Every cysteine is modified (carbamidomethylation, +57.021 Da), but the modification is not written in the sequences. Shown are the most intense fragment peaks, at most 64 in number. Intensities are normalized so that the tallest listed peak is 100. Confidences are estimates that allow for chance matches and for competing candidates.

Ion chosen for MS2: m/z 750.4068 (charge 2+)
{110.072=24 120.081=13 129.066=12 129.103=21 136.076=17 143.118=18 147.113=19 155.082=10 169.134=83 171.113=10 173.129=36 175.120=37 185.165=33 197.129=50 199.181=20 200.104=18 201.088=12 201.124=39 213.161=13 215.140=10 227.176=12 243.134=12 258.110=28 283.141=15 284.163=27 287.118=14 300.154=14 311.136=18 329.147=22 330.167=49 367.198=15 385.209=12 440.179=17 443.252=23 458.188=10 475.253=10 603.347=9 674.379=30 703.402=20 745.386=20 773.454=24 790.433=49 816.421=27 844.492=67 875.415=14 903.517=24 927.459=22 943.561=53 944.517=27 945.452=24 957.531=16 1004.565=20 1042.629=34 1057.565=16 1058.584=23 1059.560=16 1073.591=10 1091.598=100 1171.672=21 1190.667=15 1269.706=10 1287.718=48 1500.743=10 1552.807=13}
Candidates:
1. EAGAEVVAVATIVDR (99%)
Modifications: none
Molecular formula: C64H110N18O23
Precursor error: -0.0 ppm
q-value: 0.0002
Organism: Streptomyces rimosus
Precursor neutral mass: 1498.799 Da
Order not fixed by the main ion series: E1-A2, T11-D14
Annotation:
844.492 → y8
943.561 → y9
175.120 → y1
1042.629 → y10
674.379 → y6
258.110 → b3
773.454 → y7
329.147 → b4
1171.672 → y11
311.136 → b4-18
200.104 → AGA internal
440.179 → b5-18
201.088 → b2
458.188 → b5
603.347 → y5

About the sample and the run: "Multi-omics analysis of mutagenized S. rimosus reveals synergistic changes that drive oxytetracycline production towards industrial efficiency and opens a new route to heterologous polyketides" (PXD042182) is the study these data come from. The material is from Streptomyces rimosus subsp. rimosus. Sample conditions: material: cells. The enzyme used for digestion was trypsin. Spectra from Q Exactive HF. Where isotope peaks gave a fragment's charge, it was converted to its singly charged m/z.